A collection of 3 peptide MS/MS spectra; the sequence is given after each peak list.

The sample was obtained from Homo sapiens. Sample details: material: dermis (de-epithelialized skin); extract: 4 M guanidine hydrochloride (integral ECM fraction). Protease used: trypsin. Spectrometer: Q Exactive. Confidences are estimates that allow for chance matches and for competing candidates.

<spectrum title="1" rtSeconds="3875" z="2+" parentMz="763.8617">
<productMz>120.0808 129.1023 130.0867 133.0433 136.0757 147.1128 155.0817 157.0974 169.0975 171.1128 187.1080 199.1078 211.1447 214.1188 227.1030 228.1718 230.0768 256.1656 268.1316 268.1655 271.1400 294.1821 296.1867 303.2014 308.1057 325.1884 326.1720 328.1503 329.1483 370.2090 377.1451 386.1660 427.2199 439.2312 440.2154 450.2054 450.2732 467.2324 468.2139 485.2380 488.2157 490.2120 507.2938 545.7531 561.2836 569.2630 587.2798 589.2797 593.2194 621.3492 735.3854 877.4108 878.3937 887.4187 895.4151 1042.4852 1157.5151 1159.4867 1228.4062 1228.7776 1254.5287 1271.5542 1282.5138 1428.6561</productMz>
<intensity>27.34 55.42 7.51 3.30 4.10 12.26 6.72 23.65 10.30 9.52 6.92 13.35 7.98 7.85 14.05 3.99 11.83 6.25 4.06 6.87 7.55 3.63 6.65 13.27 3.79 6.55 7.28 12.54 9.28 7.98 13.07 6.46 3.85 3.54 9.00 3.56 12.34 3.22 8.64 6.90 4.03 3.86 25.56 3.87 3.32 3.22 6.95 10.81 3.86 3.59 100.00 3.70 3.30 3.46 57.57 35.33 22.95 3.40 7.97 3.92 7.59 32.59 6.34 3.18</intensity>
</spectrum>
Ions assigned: 147.1128 y1 +K; 303.2014 y3 +GV; 450.2732 y4 +F; 507.2938 y5 +G; 735.3854 y7 +PM; 895.4151 y8 +C[Carbamidomethyl]; 1042.4852 y9 +F; 1157.5151 y10 +D; 1271.5542 y11 +N; 157.0974 b2 +VG; 256.1656 b3 +V; 370.2090 b4 +N; 485.2380 b5 +D; 130.0867 y1-NH3; 878.3937 y8-NH3; 1254.5287 y11-NH3; 468.2139 b5-NH3; 129.1023 a2; 228.1718 a3; 214.1188 int(VN); 230.0768 int(ND); 271.1400 int(GVN); 308.1057 int(FC[Carbamidomethyl]); 329.1483 int(VND); 377.1451 int(NDF); 386.1660 int(GVND); 490.2120 int(PMGFG); 589.2797 int(PMGFGV); 120.0808 F immonium; 133.0433 C(cam) immonium
Top hit: VGVNDFC[Carbamidomethyl]PMGFGVK
Est. probability: 0.99
Not ruled out: none
Molecular formula: C68H103N17O19S2

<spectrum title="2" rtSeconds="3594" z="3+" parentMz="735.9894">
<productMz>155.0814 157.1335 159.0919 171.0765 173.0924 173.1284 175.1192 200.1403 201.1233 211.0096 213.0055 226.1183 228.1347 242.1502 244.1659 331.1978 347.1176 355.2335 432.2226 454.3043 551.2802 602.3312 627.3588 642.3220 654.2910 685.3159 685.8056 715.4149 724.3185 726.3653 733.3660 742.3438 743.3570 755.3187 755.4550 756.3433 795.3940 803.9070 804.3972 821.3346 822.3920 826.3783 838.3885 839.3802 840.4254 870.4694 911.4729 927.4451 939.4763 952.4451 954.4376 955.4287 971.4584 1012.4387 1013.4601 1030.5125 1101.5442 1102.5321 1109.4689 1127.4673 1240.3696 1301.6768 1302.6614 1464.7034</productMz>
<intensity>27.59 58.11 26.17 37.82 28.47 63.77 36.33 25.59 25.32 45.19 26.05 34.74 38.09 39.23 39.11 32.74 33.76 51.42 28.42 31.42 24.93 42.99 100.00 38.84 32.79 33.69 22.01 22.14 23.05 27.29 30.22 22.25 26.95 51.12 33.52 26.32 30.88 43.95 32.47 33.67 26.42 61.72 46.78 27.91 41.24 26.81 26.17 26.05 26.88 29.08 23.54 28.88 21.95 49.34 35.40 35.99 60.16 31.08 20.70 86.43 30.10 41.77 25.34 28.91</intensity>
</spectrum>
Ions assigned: 244.1659 y2 +PK; 331.1978 y3 +S; 654.2910 y5 +C[Carbamidomethyl]Y; 826.3783 y7 +AT; 955.4287 y8 +E; 1012.4387 y9 +G; 1127.4673 y10 +D; 347.1176 b2 +WC[Carbamidomethyl]; 724.3185 b5 +YTL; 821.3346 b6-NH3; 159.0919 W immonium
Top hit: WC[Carbamidomethyl]YTLNIQDGEATC[Carbamidomethyl]YSPK
Est. probability: 0.99
Not ruled out: none
Molecular formula: C96H140N24O32S2

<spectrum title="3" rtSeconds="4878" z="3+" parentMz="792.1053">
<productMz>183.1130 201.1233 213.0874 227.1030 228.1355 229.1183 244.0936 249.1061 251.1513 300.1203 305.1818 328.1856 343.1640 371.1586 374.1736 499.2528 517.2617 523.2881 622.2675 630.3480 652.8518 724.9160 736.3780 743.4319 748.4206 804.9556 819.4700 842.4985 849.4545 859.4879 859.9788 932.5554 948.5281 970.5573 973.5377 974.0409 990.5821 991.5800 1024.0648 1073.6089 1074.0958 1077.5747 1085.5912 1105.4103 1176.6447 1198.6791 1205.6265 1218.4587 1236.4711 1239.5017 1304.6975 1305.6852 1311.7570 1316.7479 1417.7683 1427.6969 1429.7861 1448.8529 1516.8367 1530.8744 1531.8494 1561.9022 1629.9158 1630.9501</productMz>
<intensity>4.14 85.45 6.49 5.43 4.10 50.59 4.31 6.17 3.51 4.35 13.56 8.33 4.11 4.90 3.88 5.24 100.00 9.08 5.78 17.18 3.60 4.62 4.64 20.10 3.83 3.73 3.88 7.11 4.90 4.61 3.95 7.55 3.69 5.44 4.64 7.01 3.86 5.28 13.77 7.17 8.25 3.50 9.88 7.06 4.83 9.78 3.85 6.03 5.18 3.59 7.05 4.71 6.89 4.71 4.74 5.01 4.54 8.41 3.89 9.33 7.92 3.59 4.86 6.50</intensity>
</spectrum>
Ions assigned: 305.1818 y3 +SAK; 517.2617 y5 +PD; 630.3480 y6 +I; 743.4319 y7 +L; 842.4985 y8 +V; 970.5573 y9 +Q; 1085.5912 y10 +D; 1198.6791 y11 +I; 1311.7570 y12 +L; 724.9160 y13²⁺ +H; 1561.9022 y14 +I; 859.4879 y16²⁺ +GV; 973.5377 y18²⁺ +NN; 1024.0648 y19²⁺ +T; 1073.6089 y20²⁺ +V; 229.1183 b2 +DI; 328.1856 b3 +V; 1176.6447 b11; 499.2528 y5-H2O; 201.1233 a2; 213.0874 int(PD); 228.1355 int(QV); 244.0936 int(DQ); 251.1513 int(IH); 300.1203 int(PDS); 343.1640 int(DQV); 371.1586 int(PDSA); 974.0409 y18²⁺ 13C
Top hit: DIVTNNGVIHLIDQVLIPDSAK
Est. probability: 0.99
Not ruled out: none
Molecular formula: C105H176N28O34